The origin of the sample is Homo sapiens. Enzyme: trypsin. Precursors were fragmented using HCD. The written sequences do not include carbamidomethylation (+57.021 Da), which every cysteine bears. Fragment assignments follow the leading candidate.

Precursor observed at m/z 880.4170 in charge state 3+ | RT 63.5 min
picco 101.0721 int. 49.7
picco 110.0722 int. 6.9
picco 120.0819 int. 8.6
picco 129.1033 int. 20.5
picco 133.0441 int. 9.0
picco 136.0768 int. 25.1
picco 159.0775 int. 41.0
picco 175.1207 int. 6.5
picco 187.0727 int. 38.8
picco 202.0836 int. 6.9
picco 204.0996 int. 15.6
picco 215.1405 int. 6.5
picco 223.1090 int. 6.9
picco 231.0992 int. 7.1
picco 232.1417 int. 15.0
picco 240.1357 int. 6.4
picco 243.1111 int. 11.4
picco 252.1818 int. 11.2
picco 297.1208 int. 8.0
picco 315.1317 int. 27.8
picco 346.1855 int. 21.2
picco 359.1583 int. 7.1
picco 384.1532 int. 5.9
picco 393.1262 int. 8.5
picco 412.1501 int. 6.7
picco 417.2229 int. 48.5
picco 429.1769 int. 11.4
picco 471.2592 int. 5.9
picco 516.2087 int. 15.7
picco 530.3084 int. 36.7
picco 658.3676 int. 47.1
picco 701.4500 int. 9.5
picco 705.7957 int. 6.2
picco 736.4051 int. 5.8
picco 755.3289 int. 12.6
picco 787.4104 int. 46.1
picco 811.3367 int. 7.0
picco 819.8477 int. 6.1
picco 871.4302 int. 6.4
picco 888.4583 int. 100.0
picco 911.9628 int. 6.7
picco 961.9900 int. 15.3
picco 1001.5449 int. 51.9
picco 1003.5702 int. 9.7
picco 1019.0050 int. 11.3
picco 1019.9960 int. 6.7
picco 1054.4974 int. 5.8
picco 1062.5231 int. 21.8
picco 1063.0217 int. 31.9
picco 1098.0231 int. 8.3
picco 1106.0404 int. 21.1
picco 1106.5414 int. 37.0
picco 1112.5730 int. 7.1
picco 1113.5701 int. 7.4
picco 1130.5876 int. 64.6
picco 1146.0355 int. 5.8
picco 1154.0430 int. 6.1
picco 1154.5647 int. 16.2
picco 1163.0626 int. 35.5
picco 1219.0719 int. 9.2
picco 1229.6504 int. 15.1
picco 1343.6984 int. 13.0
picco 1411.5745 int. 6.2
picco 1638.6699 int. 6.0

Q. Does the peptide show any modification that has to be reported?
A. Negative.

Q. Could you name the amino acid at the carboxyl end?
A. R, that is, arginine.

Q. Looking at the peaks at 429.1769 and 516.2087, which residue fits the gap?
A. Gap of 87.0318 observed, consistent with residue mass 87.0320 for serine (S).

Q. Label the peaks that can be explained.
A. 101.0721 -> imm Q; 120.0819 -> imm F; 159.0775 -> a2+; 175.1207 -> y1+; 187.0727 -> b2+; 202.0836 -> int. NS; 215.1405 -> int. IT; 231.0992 -> int. TE; 232.1417 -> y2+; 243.1111 -> int. QN; 297.1208 -> b3-H2O+; 315.1317 -> b3+; 346.1855 -> y3+; 359.1583 -> int. TEQ; 412.1501 -> b4-NH3+; 417.2229 -> y4+; 429.1769 -> b4+; 471.2592 -> int. EKNV; 516.2087 -> b5+; 530.3084 -> y5+; 658.3676 -> y6+; 705.7957 -> b13++; 736.4051 -> y13++; 755.3289 -> b14++; 787.4104 -> y7+; 811.3367 -> b15-NH3++; 819.8477 -> b15++; 871.4302 -> y8-NH3+; 888.4583 -> y8+; 1001.5449 -> y9+; 1019.0050 -> y18++; 1062.5231 -> y19++; 1063.0217 -> y19++ iso1; 1106.0404 -> y20++; 1106.5414 -> y20++ iso1; 1112.5730 -> y10-H2O+; 1113.5701 -> y10-NH3+; 1130.5876 -> y10+; 1163.0626 -> y21++; 1229.6504 -> y11+; 1343.6984 -> y12+

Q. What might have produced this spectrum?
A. DAQNSSDSSFEKNVEITEQLANGR
Certainty: 99%

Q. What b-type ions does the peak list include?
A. b2, b3, b4, b5, b13, b14 and b15.

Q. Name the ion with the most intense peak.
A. You are looking at y8+ at m/z 888.4583, which corresponds to the last 8 residues (TEQLANGR), charge 1+.